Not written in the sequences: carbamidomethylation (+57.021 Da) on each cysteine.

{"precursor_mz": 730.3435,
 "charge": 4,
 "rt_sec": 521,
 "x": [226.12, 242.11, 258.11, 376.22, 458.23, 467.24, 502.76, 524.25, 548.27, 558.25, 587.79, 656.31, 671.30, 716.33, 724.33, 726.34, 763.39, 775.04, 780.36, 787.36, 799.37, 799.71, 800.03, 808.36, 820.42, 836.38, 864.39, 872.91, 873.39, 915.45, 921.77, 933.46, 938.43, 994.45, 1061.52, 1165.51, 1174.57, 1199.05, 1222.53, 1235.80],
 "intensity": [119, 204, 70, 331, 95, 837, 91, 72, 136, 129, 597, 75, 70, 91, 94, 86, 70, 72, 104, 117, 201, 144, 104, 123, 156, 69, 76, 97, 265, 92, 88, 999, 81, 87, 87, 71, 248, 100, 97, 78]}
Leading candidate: GPSGPQGP[+15.9949]GGPP[+15.9949]GPKGNSGEP[+15.9949]GAP[+15.9949]GSKGDTGAK
Probability correct: 0.35
Other candidates: something else 0.65
Ions assigned:
y4 376.22
y6 548.27
y8 763.39
y9 820.42
y10 933.46
y10++ 467.24
y11++ 502.76
y12 1061.52
y13 1174.57
y13++ 587.79
y16++ 724.33
b3 242.11
b6 524.25
b10 808.36
b20++ 872.91
y10-H2O 915.45
y10-H2O++ 458.23
b19-H2O++ 799.37
b20-NH3++ 864.39
a10 780.36
internal PQ 226.12
internal P[+15.9949]GS 258.11
internal P[+15.9949]GSKGD 558.25

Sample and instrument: Sample organism: Homo sapiens. Conditions of this sample: material: dermis (de-epithelialized skin); extract: 4 M guanidine hydrochloride (integral ECM fraction). Digestion was done with trypsin. Spectra were acquired on Q Exactive.